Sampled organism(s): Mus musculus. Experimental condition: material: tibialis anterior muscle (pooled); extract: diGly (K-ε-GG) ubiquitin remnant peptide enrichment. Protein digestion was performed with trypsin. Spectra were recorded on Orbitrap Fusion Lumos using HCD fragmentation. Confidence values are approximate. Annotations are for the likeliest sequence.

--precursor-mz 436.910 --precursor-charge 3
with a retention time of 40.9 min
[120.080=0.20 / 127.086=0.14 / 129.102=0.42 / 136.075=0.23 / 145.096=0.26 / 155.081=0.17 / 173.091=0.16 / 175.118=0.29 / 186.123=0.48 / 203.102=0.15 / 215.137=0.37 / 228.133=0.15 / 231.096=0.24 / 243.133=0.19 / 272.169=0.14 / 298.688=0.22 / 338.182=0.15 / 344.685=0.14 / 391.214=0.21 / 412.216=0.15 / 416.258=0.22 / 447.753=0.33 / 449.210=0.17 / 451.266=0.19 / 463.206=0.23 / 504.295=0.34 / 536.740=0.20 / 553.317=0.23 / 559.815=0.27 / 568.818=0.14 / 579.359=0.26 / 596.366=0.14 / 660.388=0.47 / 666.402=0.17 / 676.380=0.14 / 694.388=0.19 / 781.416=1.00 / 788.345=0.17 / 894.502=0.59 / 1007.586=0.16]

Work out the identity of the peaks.
175.118 -> y1, 338.182 -> y2, 451.266 -> y3, 579.359 -> y4, 694.388 -> y5, 781.416 -> y6, 391.214 -> y6(2+), 894.502 -> y7, 447.753 -> y7(2+), 1007.586 -> y8, 504.295 -> y8(2+), 568.818 -> y9(2+), 173.091 -> b2, 676.380 -> y5-18, 559.815 -> y9-18(2+), 155.081 -> b2-18, 145.096 -> a2, 203.102 -> internal TE-28, 215.137 -> internal EI-28, 231.096 -> internal TE, 243.133 -> internal EI, 136.075 -> Imm-Y

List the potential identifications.
ATEILSDKIYR, probability 0.99

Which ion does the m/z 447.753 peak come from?
The ion y7(2+) accounts for m/z 447.753: the last 7 residues (LSDKIYR), charge 2+.